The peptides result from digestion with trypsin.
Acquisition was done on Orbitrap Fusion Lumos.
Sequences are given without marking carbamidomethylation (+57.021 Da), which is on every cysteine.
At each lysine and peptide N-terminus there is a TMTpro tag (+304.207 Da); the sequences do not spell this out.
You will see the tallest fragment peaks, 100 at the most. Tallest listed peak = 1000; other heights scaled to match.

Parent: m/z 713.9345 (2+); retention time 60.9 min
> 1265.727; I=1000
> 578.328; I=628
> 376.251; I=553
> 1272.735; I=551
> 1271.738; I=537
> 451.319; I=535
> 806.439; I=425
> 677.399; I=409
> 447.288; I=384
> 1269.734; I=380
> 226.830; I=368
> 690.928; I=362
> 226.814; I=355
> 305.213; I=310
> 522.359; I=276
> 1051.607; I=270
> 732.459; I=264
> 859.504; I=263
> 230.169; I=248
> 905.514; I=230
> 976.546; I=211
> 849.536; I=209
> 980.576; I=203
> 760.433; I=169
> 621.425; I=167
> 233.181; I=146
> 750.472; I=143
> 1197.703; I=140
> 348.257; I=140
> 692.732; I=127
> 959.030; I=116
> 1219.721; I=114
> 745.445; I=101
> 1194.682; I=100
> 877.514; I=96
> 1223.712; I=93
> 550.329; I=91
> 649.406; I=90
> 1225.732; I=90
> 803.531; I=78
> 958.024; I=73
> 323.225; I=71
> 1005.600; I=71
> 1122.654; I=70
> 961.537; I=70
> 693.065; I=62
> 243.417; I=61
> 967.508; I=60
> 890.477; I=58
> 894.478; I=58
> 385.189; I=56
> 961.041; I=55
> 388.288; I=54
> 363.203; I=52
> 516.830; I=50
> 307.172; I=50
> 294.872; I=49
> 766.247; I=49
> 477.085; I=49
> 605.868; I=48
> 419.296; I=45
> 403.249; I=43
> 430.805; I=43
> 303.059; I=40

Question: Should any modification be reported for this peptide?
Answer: The answer is yes: formylation on T5.

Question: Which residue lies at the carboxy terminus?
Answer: K, lysine.

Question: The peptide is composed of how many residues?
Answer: Its length is 8 residues.

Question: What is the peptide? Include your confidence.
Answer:
1. AAMVT[Formyl]VAK - 90%

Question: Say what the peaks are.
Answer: 451.319 [y1], 522.359 [y2], 621.425 [y3], 750.472 [y4], 849.536 [y5], 980.576 [y6], 1051.607 [y7], 376.251 [b1], 447.288 [b2], 578.328 [b3], 677.399 [b4], 806.439 [b5], 905.514 [b6], 976.546 [b7], 732.459 [y4-H2O], 348.257 [a1], 419.296 [a2], 550.329 [a3], 649.406 [a4], 877.514 [a6], 305.213 [tag ion]

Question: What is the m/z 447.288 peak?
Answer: The ion b2 gives the peak at m/z 447.288; it corresponds to the first 2 residues (AA), charge 1+.

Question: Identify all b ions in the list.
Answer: b1, b2, b3, b4, b5, b6 and b7.